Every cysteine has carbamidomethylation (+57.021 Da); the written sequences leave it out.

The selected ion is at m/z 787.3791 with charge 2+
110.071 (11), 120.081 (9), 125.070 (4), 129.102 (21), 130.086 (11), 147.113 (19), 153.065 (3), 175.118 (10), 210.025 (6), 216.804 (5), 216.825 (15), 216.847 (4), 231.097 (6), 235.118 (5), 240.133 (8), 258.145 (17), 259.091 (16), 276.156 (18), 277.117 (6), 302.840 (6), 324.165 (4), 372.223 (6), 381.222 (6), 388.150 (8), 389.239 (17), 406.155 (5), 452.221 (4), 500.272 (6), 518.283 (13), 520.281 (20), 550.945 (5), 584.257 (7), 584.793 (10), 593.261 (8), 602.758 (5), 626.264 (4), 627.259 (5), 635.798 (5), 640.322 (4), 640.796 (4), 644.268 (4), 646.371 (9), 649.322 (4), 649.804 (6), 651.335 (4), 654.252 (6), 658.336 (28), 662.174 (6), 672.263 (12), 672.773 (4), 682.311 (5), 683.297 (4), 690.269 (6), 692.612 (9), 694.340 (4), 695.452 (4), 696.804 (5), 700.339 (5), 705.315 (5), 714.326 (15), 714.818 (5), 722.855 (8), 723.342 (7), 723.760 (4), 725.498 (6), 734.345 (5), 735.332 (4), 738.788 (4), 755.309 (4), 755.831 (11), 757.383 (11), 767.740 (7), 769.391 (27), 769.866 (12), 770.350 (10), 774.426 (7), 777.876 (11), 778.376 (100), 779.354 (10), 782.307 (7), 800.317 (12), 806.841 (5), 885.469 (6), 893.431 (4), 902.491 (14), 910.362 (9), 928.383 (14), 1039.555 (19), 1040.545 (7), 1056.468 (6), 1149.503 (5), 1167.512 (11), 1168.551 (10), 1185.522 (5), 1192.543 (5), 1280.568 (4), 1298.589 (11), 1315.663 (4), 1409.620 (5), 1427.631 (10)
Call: EEFEHQQKELEK, high
PTMs: none
Protein's organism: Mus musculus
Measured neutral mass: 1572.744 Da
Fragment annotation:
110.071	H immonium
120.081	F immonium
129.102	y1-H2O
130.086	y1-NH3
147.113	y1
231.097	a2
258.145	y2-H2O
259.091	b2
276.156	y2
277.117	internal-EF
388.150	b3-H2O
389.239	y3
406.155	b3
500.272	y4-H2O
518.283	y4
520.281	y8++
584.257	b9-H2O++
584.793	y9++
593.261	b9++
640.796	b10-H2O++
644.268	a5
646.371	y5
649.322	y10-H2O++
649.804	b10++
654.252	b5-H2O
658.336	y10++
672.263	b5
705.315	b11-H2O++
714.326	b11++
722.855	y11++
774.426	y6
778.376	parent-H2O++
782.307	b6-H2O
800.317	b6
885.469	y7-NH3
902.491	y7
910.362	b7-H2O
928.383	b7
1039.555	y8
1056.468	b8
1167.512	b9-H2O
1185.522	b9
1280.568	b10-H2O
1298.589	b10
1315.663	y10
1409.620	b11-H2O
1427.631	b11

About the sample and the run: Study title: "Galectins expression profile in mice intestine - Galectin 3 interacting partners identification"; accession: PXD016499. The sample analysed here came from Mus musculus. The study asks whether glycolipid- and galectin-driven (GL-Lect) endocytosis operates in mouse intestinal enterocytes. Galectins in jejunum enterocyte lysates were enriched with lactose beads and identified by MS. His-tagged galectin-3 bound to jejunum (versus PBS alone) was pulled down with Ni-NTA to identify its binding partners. Sample conditions: strain: C57BL/6; material: jejunum enterocytes. The protease used was trypsin. Fragmentation was done with HCD.